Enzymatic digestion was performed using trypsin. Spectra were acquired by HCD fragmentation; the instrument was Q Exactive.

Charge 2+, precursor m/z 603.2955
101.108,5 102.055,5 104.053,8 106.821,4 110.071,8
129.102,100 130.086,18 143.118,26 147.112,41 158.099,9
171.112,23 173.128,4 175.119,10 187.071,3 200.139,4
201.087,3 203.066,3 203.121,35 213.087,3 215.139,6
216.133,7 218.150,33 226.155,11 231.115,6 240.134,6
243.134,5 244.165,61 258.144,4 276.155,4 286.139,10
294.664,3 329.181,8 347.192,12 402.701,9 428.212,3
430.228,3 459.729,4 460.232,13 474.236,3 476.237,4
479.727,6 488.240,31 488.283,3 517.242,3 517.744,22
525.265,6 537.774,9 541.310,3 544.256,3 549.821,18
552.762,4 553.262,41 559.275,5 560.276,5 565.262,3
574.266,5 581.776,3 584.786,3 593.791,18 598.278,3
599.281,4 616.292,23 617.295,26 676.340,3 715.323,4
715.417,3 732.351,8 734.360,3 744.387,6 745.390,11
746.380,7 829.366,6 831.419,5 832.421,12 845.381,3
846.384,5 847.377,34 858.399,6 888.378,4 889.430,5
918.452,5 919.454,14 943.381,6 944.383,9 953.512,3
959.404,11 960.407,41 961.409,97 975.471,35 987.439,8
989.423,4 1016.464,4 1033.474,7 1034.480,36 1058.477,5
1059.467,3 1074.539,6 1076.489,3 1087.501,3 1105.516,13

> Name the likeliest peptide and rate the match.
MVKDQQEAEK
Est. probability: 0.99
Other possibilities: nothing close

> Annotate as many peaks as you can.
101.108 [immonium K]; 102.055 [immonium E]; 104.053 [immonium M]; 129.102 [y1-H2O]; 130.086 [y1-NH3]; 147.112 [y1]; 203.121 [a2]; 231.115 [b2]; 258.144 [y2-H2O]; 276.155 [y2]; 329.181 [y3-H2O]; 347.192 [y3]; 474.236 [b4]; 476.237 [y4]; 479.727 [y8-NH3(2+)]; 488.240 [y8(2+)]; 537.774 [y9(2+)]; 715.323 [y6-NH3]; 732.351 [y6]; 829.366 [y7-H2O]; 847.377 [y7]; 975.471 [y8]; 1059.467 [b9]; 1074.539 [y9]

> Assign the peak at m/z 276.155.
Identity of m/z 276.155: y2 - the last 2 residues (EK), charge 1+.

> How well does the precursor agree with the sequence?
Calculated m/z 603.2952 implies an error of +0.5 ppm.